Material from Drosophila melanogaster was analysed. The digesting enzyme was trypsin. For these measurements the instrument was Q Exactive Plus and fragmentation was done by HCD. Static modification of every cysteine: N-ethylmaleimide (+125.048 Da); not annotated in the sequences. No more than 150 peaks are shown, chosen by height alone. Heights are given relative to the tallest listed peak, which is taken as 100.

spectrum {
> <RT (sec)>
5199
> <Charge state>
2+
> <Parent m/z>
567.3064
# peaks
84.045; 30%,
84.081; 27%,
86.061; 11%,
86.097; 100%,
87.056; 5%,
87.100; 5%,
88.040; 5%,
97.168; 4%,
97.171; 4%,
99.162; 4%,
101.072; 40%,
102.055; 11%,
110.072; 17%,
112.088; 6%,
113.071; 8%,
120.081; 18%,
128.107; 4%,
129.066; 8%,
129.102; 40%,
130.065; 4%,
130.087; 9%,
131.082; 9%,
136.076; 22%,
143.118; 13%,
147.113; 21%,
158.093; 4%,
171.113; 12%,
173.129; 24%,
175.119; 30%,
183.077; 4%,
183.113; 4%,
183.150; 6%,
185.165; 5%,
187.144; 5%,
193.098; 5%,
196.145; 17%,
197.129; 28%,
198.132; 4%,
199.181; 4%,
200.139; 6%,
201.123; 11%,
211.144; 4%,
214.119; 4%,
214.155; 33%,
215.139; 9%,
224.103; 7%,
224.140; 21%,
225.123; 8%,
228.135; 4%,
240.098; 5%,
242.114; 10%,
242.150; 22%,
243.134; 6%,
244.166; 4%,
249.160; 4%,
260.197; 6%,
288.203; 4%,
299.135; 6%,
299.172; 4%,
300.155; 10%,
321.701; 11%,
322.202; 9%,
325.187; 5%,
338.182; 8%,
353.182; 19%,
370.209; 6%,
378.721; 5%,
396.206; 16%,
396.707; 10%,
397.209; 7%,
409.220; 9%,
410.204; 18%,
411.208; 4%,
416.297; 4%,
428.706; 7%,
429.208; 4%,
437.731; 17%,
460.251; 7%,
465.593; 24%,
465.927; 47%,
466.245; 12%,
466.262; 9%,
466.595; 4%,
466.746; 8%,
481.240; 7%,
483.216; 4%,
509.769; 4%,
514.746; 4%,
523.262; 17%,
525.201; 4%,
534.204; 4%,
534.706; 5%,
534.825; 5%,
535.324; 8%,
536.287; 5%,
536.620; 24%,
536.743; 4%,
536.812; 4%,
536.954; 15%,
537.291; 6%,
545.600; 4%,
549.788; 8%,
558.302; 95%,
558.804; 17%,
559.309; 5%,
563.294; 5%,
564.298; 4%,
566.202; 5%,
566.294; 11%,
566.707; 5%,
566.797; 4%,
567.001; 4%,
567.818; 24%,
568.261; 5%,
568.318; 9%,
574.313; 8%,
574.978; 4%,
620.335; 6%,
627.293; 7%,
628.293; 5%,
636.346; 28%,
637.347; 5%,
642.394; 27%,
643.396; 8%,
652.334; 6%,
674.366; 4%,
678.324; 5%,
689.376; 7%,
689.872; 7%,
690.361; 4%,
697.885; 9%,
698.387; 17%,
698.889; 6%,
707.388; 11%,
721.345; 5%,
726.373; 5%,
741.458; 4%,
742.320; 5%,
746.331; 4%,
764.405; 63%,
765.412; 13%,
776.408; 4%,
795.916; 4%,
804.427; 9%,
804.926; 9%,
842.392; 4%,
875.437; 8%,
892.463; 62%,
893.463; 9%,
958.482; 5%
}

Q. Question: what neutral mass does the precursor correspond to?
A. 1132.598 Da, i.e. (m/z − 1.00728) × 2.

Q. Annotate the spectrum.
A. 175.119 y1, 338.182 y2, 409.220 y3, 523.262 y4, 636.346 y5, 707.388 y6, 764.405 y7, 892.463 y8, 242.150 b2, 370.209 b3, 158.093 y1-NH3, 690.361 y6-NH3, 875.437 y8-NH3, 224.140 b2-H2O, 225.123 b2-NH3, 353.182 b3-NH3, 410.204 b4-NH3, 481.240 b5-NH3, 101.072 a1, 214.155 a2, 558.302 prec-H2O++, 129.066 int. GA, 200.139 int. LN-CO, 228.135 int. LN, 299.172 int. LQG, 84.045 Q-NH3 immonium, 86.097 L/I immonium, 87.056 N immonium, 112.088 R-NH3 immonium, 136.076 Y immonium, 87.100 L/I immonium iso1, 411.208 b4-NH3 iso1, 558.804 prec-H2O++ iso1, 559.309 prec-H2O++ iso2, 637.347 y5 iso1, 765.412 y7 iso1, 893.463 y8 iso1

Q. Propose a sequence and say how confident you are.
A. {"QLQGALNAYR": "almost certain"}

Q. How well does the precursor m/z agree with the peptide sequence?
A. Referenced to the computed m/z of 567.3067, the error is -0.6 ppm.